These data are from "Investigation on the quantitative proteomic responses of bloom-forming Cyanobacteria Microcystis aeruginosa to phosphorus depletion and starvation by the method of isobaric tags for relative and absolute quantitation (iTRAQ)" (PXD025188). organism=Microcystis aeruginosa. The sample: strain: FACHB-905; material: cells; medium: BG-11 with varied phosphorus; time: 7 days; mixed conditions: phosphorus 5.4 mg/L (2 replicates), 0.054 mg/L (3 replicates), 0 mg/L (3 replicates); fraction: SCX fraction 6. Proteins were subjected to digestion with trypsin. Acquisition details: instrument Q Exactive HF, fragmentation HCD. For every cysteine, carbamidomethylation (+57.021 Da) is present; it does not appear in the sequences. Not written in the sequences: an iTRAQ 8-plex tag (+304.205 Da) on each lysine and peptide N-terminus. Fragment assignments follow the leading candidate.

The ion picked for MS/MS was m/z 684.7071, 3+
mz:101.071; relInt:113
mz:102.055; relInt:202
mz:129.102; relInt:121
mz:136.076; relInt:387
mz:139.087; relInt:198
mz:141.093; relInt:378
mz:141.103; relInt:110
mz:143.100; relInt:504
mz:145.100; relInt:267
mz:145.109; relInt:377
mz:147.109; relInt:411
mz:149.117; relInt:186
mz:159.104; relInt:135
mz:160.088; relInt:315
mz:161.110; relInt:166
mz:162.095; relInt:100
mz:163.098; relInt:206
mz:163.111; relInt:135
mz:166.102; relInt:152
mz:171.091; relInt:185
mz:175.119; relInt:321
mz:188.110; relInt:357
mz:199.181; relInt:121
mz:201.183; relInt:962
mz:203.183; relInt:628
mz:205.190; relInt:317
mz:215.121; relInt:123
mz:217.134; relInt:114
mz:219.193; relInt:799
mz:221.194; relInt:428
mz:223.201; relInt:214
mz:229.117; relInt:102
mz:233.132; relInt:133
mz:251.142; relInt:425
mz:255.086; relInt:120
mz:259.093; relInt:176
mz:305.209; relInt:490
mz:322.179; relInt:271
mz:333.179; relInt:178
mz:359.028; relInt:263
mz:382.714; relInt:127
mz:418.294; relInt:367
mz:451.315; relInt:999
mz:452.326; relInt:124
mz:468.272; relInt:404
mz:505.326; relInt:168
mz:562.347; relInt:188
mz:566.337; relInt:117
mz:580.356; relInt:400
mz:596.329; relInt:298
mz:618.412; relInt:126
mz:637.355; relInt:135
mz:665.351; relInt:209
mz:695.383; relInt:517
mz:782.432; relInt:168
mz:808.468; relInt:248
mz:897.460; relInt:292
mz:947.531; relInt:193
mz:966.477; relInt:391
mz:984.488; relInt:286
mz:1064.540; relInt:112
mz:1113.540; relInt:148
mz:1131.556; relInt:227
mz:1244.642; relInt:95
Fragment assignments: {"451.32": "y1", "580.36": "y2", "695.38": "y3", "808.47": "y4", "468.27": "b1", "596.33": "b2", "782.43": "b4", "897.46": "b5", "984.49": "b6", "1131.56": "b7", "1244.64": "b8", "562.35": "y2-18", "665.35": "b3-18", "966.48": "b6-18", "1113.54": "b7-18", "101.07": "immonium Q", "102.06": "immonium E", "136.08": "immonium Y", "305.21": "tag ion"}
Best match: YQSVDSFLIDEK
Match probability: 99%
Lower-ranked matches: none in contention
Chemical formula: C79[13C]14H146N20[15N]2O29
Calculated monoisotopic mass: 2051.1036 Da
Mass error: -2.0 ppm
Share of listed intensity explained: 35%
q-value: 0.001
Neutral mass: 2051.099 Da
Residues whose order the peaks leave open: S3-V4